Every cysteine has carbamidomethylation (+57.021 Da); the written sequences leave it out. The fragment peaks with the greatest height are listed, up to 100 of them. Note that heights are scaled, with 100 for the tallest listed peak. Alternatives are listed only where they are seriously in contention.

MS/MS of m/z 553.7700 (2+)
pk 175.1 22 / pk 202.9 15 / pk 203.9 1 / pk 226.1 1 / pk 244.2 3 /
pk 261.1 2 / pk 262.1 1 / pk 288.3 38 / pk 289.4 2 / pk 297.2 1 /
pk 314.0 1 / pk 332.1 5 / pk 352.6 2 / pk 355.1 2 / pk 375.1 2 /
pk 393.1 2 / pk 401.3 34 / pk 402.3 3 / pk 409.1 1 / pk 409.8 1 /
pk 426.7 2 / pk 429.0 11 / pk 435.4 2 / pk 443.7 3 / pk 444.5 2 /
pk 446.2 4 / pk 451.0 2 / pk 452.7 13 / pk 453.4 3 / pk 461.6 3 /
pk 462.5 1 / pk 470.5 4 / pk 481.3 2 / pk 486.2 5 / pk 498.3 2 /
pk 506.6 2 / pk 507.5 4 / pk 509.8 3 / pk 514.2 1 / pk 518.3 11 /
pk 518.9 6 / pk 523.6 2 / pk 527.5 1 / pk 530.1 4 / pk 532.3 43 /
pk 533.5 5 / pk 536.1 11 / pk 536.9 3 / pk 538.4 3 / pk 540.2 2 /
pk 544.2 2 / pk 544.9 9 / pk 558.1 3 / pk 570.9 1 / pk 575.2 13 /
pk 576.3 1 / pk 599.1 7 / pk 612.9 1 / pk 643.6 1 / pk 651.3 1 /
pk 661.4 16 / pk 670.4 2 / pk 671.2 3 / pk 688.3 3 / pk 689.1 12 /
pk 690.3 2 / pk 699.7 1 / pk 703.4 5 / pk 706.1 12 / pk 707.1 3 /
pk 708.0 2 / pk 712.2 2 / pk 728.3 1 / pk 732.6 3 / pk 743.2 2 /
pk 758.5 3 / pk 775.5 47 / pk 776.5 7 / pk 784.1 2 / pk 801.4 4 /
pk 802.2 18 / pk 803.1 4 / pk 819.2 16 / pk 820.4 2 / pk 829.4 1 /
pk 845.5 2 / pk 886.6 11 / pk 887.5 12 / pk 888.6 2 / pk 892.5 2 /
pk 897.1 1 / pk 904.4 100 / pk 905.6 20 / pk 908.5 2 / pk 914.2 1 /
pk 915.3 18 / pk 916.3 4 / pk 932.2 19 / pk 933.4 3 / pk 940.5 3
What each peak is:
y2	288.3
y3	401.3
y4	532.3
y5	661.4
y6	775.5
y7	904.4
y7²⁺	452.7
y8²⁺	518.3
b2	202.9
b3	332.1
b4	446.2
b5	575.2
b6	706.1
b7	819.2
b8	932.2
y7-NH3	887.5
b4-NH3	429.0
b5-NH3	558.1
b6-H2O	688.3
b6-NH3	689.1
b7-H2O	801.4
b7-NH3	802.2
b8-NH3	915.3
y1 or a2	175.1
p-H2O²⁺	544.9
y3+i	402.3
y4+i	533.5
b5+i	576.3
b6-NH3+i	690.3
b6+i	707.1
y6+i	776.5
b7-NH3+i	803.1
y7-NH3+i	888.6
y7+i	905.6
b8-NH3+i	916.3
b8+i	933.4
ID: AMENEMLLR
Estimated confidence: 0.99
Formula: C45H79N13O15S2
Precursor error: -0.5 ppm
Bond coverage: 8 of 8

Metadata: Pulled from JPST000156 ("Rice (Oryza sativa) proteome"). The biological material was derived from Oryza sativa. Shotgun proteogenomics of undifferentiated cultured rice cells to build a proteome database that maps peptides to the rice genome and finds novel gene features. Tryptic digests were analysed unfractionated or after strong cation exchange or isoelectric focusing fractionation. Sample details: material: undifferentiated cultured cells; extract: tryptic digest. The proteins had been digested by trypsin. Tandem mass spectra were obtained on LTQ Orbitrap. MS2 resolution: low (0.5 m/z tolerance).